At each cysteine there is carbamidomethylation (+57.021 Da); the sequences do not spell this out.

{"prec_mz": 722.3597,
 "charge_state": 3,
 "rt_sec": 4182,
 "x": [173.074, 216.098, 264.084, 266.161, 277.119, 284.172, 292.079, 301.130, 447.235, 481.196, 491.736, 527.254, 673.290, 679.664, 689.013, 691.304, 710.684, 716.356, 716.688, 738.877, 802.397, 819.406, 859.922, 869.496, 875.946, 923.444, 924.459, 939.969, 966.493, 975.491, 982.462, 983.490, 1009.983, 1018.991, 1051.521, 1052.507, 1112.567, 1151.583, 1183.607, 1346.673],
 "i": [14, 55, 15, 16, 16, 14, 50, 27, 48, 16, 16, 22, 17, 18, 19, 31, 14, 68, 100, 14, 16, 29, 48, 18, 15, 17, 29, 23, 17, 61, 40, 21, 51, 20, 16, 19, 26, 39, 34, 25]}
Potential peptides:
1) TNAEIRAINEAYKEDYHK | 99%
Modified residues: none
Matched intensity: 66%
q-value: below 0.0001
Assigned peaks: 216.098 b2+ | 266.161 y2-H2O+ | 284.172 y2+ | 301.130 internal YH | 447.235 y3+ | 491.736 y7++ | 527.254 y8++ | 673.290 y5-H2O+ | 691.304 y5+ | 716.356 precursor-H2O+++ | 716.688 precursor-NH3+++ | 819.406 y6+ | 859.922 b15++ | 939.969 y15++ | 966.493 b9-NH3+ | 975.491 y16++ | 982.462 y7+ | 1009.983 b17++ | 1112.567 b10+ | 1183.607 b11+ | 1346.673 b12+

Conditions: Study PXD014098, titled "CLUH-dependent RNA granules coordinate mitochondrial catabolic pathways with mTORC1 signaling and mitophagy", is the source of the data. Sample origin: Mus musculus. Sample conditions: material: primary hepatocytes; genotype: liver-specific Cluh knockout. Enzymatic digestion was performed using trypsin. The measurements used Q Exactive as the mass spectrometer and HCD for fragmentation.